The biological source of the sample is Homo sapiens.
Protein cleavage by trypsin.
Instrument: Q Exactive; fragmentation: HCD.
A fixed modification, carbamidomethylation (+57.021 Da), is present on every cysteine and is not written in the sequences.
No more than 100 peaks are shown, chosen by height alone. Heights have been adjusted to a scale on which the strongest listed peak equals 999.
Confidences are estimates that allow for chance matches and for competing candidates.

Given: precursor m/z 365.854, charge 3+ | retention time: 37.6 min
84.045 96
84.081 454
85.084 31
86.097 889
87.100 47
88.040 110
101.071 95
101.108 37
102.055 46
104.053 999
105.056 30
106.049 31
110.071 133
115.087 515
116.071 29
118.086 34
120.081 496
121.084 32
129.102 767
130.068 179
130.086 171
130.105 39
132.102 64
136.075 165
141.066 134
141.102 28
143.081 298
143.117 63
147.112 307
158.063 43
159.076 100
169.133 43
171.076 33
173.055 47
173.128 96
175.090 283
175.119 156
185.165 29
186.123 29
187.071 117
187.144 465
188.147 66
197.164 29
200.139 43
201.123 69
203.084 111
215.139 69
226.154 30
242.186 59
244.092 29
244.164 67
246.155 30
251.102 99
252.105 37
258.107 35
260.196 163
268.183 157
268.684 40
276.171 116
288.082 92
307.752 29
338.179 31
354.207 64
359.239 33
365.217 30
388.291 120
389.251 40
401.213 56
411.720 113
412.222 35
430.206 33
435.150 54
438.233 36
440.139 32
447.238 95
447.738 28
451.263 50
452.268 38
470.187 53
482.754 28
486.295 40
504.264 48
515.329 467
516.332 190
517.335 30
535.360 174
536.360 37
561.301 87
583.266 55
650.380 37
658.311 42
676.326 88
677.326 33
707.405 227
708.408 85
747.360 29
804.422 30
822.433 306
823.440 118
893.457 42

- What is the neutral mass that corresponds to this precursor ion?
  With 1.00728 as the proton mass, (m/z − 1.00728) × 3 = 1094.540 Da.

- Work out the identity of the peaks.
  y1+ +K 147.112, y2+ +I 260.196, y3+ +K 388.291, y4+ +F 535.360, y4++ 268.183, y5+ +D 650.380, y6+ +G 707.405, y6++ 354.207, y7+ +D 822.433, y7++ 411.720, y8++ +A 447.238, y9++ +A 482.754, b2+ +MA 203.084, y1-H2O+ 129.102, y1-NH3+ 130.086, y2-H2O+ 242.186, y7-H2O+ 804.422, y8-H2O++ 438.233, a2+ 175.090, AA-CO internal 115.087, AA internal 143.081, AD-CO internal 159.076, DG internal 173.055, AD internal 187.071, ADG internal 244.092, AAD internal 258.107, FK internal 276.171, DGD internal 288.082, FKI internal 389.251, DGDF internal 435.150, immonium K-NH3 84.081, immonium L/I 86.097, immonium D 88.040, immonium K 101.108, immonium M 104.053, immonium F 120.081, immonium K-NH3 M+1 85.084, immonium L/I M+1 87.100, immonium M M+1 105.056, immonium F M+1 121.084, y1-H2O+ M+1 130.105, y4++ M+1 268.684, y7++ M+1 412.222, y8++ M+1 447.738, y4+ M+1 536.360, y6+ M+1 708.408, y7+ M+1 823.440

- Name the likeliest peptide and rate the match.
  * MAADGDFKIK (99%)

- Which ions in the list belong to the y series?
  y1, y2, y3, y4, y5, y6, y7, y8 and y9.